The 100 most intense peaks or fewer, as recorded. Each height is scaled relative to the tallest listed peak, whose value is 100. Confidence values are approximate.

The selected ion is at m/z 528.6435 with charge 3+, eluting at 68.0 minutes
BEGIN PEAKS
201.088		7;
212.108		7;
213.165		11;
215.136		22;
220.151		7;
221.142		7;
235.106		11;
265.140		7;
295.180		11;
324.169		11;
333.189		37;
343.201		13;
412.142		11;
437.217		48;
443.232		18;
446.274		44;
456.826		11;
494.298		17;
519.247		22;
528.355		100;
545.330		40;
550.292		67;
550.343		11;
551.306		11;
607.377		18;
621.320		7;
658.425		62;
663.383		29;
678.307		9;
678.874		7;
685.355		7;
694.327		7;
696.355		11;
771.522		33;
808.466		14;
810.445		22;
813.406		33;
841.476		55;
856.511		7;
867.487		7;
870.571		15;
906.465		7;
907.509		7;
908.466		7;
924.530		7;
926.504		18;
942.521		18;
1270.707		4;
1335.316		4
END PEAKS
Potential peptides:
1) TIQGQDAVIIVLGTR | 0.99
Mods: none
Elemental formula: C69H122N20O22
Monoisotopic mass: 1582.9043 Da
Precursor mass error: +2.8 ppm
Taxon: Oncorhynchus mykiss
Residues the ladder does not order: T1-I2, G4-A7, G13-R15
Annotation: 215.136 b2, 333.189 y3, 343.201 b3, 446.274 y4, 545.330 y5, 658.425 y6, 771.522 y7, 813.406 b8, 870.571 y8, 908.466 b9-H2O, 926.504 b9

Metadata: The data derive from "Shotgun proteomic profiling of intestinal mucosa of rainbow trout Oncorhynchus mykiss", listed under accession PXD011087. The specimen is from Oncorhynchus mykiss. Recorded for this sample: material: posterior intestinal mucosa; treatment: Yersinia ruckeri biotype 2 (A7959-11) bath exposure; time: 3 days post exposure; extract: FASP tryptic digest. Cleaved with trypsin. What were the spectra measured on? TripleTOF 5600.